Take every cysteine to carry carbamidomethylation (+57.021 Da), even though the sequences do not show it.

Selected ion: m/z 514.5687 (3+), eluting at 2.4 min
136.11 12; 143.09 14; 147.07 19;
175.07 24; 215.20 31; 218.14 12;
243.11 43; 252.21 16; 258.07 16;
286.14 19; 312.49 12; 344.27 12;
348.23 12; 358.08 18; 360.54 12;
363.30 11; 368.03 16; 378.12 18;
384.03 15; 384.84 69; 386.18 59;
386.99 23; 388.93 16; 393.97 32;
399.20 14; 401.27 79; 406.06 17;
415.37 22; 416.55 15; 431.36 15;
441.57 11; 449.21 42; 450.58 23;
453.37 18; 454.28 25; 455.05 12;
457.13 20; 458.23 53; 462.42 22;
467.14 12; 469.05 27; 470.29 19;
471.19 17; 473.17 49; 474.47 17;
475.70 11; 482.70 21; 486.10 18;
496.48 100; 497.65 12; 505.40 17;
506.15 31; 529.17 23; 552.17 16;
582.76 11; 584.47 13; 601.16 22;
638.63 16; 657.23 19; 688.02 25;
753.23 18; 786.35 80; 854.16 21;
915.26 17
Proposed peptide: VNGHSEETSQSPNR (confidence 0.99)
Modifications: none; Formula: C60H96N22O26; Mass error: -1.5 ppm; Explained intensity: 16%; Bonds covered: 6 of 13; Protein's organism: Homo sapiens; Observed mass: 1540.684 Da; Order not shown by the fragments: V1-E7, P12-N13
Assigned peaks:
136.11 12 [?]; 143.09 14 [?]; 147.07 19 [?];
175.07 24 [y1]; 215.20 31 [?]; 218.14 12 [?];
243.11 43 [a3]; 252.21 16 [?]; 258.07 16 [?];
286.14 19 [?]; 312.49 12 [?]; 344.27 12 [?];
348.23 12 [?]; 358.08 18 [?]; 360.54 12 [?];
363.30 11 [?]; 368.03 16 [y3-H2O or b7-H2O(2+)]; 378.12 18 [?];
384.03 15 [?]; 384.84 69 [?]; 386.18 59 [y3];
386.99 23 [?]; 388.93 16 [?]; 393.97 32 [?];
399.20 14 [?]; 401.27 79 [?]; 406.06 17 [?];
415.37 22 [?]; 416.55 15 [?]; 431.36 15 [?];
441.57 11 [?]; 449.21 42 [?]; 450.58 23 [?];
453.37 18 [?]; 454.28 25 [?]; 455.05 12 [?];
457.13 20 [?]; 458.23 53 [?]; 462.42 22 [?];
467.14 12 [?]; 469.05 27 [?]; 470.29 19 [?];
471.19 17 [?]; 473.17 49 [y4]; 474.47 17 [?];
475.70 11 [?]; 482.70 21 [?]; 486.10 18 [?];
496.48 100 [?]; 497.65 12 [?]; 505.40 17 [?];
506.15 31 [?]; 529.17 23 [?]; 552.17 16 [?];
582.76 11 [?]; 584.47 13 [?]; 601.16 22 [y5];
638.63 16 [?]; 657.23 19 [?]; 688.02 25 [?];
753.23 18 [b7]; 786.35 80 [?]; 854.16 21 [b8];
915.26 17 [?]

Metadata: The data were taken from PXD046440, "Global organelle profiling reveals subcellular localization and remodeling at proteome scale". The study covers Homo sapiens and Human coronavirus OC43. The sample: strain: HEK293; material: cells. Protease for the digest: trypsin. Which instrument and fragmentation? Orbitrap Fusion Lumos and HCD. MS2 resolution: low (0.5 m/z tolerance).